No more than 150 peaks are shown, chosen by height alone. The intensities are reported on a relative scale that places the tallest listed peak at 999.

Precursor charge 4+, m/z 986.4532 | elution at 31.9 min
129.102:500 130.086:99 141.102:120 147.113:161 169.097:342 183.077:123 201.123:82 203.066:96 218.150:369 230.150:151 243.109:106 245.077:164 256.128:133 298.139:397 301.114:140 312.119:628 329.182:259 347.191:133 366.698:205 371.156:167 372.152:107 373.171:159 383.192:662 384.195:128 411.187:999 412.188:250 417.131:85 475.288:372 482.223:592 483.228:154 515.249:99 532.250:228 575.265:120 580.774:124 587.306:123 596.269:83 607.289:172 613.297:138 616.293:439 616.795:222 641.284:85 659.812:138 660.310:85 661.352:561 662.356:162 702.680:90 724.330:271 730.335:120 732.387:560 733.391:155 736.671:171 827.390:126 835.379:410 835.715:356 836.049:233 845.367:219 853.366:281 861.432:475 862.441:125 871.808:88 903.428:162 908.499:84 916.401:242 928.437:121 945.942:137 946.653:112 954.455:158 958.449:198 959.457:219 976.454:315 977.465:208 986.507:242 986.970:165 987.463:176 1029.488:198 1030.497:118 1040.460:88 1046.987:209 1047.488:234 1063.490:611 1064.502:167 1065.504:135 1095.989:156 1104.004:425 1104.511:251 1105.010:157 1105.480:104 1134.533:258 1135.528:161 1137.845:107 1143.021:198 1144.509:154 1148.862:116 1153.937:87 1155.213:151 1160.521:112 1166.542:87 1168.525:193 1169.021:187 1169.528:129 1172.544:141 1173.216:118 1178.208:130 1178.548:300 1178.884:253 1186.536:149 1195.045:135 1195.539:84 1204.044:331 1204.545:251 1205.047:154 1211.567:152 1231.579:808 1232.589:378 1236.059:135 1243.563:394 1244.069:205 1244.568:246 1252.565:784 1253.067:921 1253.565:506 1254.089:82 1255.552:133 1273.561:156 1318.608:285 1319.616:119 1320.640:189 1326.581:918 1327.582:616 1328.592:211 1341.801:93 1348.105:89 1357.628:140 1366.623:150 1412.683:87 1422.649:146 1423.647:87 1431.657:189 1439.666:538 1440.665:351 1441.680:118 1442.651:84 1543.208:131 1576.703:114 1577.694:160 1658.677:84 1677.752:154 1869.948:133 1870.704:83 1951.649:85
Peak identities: 147.113 (y1), 218.150 (y2), 347.191 (y3), 475.288 (y4), 661.352 (y6), 732.387 (y7), 366.698 (y7++), 861.432 (y8), 976.454 (y9), 1063.490 (y10), 532.250 (y10++), 1134.533 (y11), 1231.579 (y12), 616.293 (y12++), 1318.608 (y13), 659.812 (y13++), 1576.703 (y15), 1677.752 (y16), 903.428 (y17++), 1046.987 (y20++), 1104.004 (y21++), 1168.525 (y22++), 1204.044 (y23++), 1252.565 (y24++), 835.379 (y24+++), 1366.623 (y26++), 1178.208 (y33+++), 183.077 (b2), 312.119 (b3), 411.187 (b4), 482.223 (b5), 596.269 (b6), 724.330 (b7), 853.366 (b8), 1211.567 (b11), 1326.581 (b12), 1439.666 (b13), 129.102 (y1-H2O), 130.086 (y1-NH3), 201.123 (y2-NH3), 329.182 (y3-H2O), 587.306 (y5-NH3), 958.449 (y9-H2O), 607.289 (y12-H2O++), 1195.045 (y23-H2O++), 1243.563 (y24-H2O++), 1357.628 (y26-H2O++), 1422.649 (b13-NH3), 1348.105 (b25-NH3++), 1431.657 (b27-H2O++), 383.192 (a4), 141.102 (internal-PA-CO), 169.097 (internal-PA), 203.066 (internal-SD), 230.150 (internal-TK), 243.109 (internal-NQ), 245.077 (internal-ED), 256.128 (internal-SPA), 298.139 (internal-PAE), 301.114 (internal-ENG), 371.156 (internal-PASD), 372.152 (internal-NQE), 373.171 (internal-KED), 384.195 (a4 isotope), 412.188 (b4 isotope), 483.228 (b5 isotope), 616.795 (y12++ isotope), 660.310 (y13++ isotope), 662.356 (y6 isotope), 733.391 (y7 isotope), 835.715 (y24+++ isotope), 836.049 (y24+++ 2nd isotope), 862.441 (y8 isotope), 959.457 (y9-H2O isotope), 977.465 (y9 isotope), 1047.488 (y20++ isotope), 1064.502 (y10 isotope), 1065.504 (y10 2nd isotope), 1104.511 (y21++ isotope), 1105.010 (y21++ 2nd isotope), 1135.528 (y11 isotope), 1169.021 (y22++ isotope), 1169.528 (y22++ 2nd isotope), 1178.548 (y33+++ isotope), 1178.884 (y33+++ 2nd isotope), 1195.539 (y23-H2O++ isotope), 1204.545 (y23++ isotope), 1205.047 (y23++ 2nd isotope), 1232.589 (y12 isotope), 1244.069 (y24-H2O++ isotope), 1244.568 (y24-H2O++ 2nd isotope), 1253.067 (y24++ isotope), 1253.565 (y24++ 2nd isotope), 1319.616 (y13 isotope), 1327.582 (b12 isotope), 1328.592 (b12 2nd isotope), 1423.647 (b13-NH3 isotope), 1440.665 (b13 isotope), 1441.680 (b13 2nd isotope), 1577.694 (y15 isotope)
Putative peptide: (-17.03)-QAEVANQETKEDLPAENGETKTEESPASDEAGEKEAK
Estimated confidence: very strong
Calculated mass: 3941.7774 Da | Source protein: Non-histone chromosomal protein HMG-14 (HMGN1, P05114) | Protein's organism: Homo sapiens | Measured neutral mass: 3941.784 Da

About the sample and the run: The sample is from Homo sapiens. Sample conditions: clinical group: histologically normal; time: fetal; material: ovary; extract: basic reversed-phase peptide fractionation; method: basic reversed-phase fractionation, LTQ Orbitrap Elite; fraction: 03. Proteolysis: trypsin. Fragmentation was carried out by HCD.